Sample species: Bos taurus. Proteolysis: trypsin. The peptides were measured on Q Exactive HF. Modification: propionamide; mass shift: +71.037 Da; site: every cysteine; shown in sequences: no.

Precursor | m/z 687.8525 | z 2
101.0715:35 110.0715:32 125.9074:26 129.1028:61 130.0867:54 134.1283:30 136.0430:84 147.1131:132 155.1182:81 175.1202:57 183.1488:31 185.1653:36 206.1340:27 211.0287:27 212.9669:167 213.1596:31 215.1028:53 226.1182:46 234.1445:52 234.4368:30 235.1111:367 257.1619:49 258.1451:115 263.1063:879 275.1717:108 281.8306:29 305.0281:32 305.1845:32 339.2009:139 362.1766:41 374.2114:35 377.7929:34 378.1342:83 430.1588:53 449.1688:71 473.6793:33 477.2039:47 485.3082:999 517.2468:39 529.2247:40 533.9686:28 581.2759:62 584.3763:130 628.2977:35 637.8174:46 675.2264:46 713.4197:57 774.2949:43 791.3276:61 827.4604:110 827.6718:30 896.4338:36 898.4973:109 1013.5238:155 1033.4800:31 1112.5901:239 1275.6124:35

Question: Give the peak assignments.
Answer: 147.1131 y1+, 275.1717 y2+, 485.3082 y4+, 584.3763 y5+, 713.4197 y6+, 827.4604 y7+, 898.4973 y8+, 1013.5238 y9+, 1112.5901 y10+, 1275.6124 y11+, 263.1063 b2+, 362.1766 b3+, 477.2039 b4+, 791.3276 b7+, 129.1028 y1-H2O+, 130.0867 y1-NH3+, 257.1619 y2-H2O+, 258.1451 y2-NH3+, 774.2949 b7-NH3+, 235.1111 a2+, 215.1028 internal VD, 339.2009 internal PIQ, 378.1342 internal M(+31.99)VD, 430.1588 internal DANE, 449.1688 internal M(+31.99)VDA, 101.0715 imm. Q

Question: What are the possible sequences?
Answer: VM(+31.99)VDANEVPIQK
P(correct): 0.90

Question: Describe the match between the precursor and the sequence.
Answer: theoretical_mz=687.8503; error=+3.2 ppm.